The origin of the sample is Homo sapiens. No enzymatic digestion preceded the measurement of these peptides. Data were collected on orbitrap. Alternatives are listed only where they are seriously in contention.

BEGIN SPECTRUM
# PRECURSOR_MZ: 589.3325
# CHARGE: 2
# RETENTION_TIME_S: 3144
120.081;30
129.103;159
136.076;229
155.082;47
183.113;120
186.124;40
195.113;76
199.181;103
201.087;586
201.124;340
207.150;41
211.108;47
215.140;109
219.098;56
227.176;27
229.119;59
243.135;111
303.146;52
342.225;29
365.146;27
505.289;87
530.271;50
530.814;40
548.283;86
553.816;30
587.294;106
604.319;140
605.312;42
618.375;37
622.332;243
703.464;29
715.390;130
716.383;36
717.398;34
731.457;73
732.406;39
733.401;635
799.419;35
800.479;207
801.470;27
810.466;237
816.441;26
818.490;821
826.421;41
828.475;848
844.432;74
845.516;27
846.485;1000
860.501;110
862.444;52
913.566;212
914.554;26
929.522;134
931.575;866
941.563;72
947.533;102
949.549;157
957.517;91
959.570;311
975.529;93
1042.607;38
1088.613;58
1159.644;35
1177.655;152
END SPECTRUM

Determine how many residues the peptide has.
The peptide is 10 residues long.

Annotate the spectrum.
y2 (219.10), y8 (949.55), b2 (229.12), b4 (548.28), b6 (733.40), b7 (846.49), b8 (959.57), b9 (1088.61), y2-H2O (201.09), b2-H2O (211.11), b4-H2O (530.27), b5-H2O (587.29), b6-H2O (715.39), b7-H2O (828.48), b8-H2O (941.56), a2 (201.12), a7 (818.49), a8 (931.58), prec (1177.66), int GK (186.12), int LI-CO (199.18), int IE-CO (215.14), int LI (227.18), int IE (243.14), int RGK (342.23), int YRGK (505.29), imm. Y (136.08)

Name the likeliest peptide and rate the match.
EVYRGKLIEA
Estimated confidence: confident